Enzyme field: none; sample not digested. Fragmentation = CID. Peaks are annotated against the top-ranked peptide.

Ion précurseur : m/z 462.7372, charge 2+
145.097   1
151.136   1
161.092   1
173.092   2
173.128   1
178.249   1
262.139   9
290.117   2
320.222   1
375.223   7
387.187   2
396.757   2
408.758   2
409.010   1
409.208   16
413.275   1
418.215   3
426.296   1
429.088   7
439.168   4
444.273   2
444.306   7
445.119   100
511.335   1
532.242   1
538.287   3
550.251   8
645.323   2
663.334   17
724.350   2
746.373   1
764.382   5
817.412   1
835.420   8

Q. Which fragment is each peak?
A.
y2	161.092
y3	262.139
y4	375.223
y5	538.287
y7	724.350
b4	387.187
b5	550.251
b6	663.334
b7	764.382
b8	835.420
b5-H2O	532.242
b6-H2O	645.323
b7-H2O	746.373
b8-H2O	817.412
a2	173.128

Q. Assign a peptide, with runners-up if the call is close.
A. SLADYITAA (99%)

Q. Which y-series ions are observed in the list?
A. y2, y3, y4, y5 and y7.

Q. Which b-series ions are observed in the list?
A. b4, b5, b6, b7 and b8.

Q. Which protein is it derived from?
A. DNA replication licensing factor MCM7 (MCM7, P33993), residues 576 to 584.

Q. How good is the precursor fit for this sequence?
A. With a calculated m/z of 462.7373, the error comes to -0.2 ppm.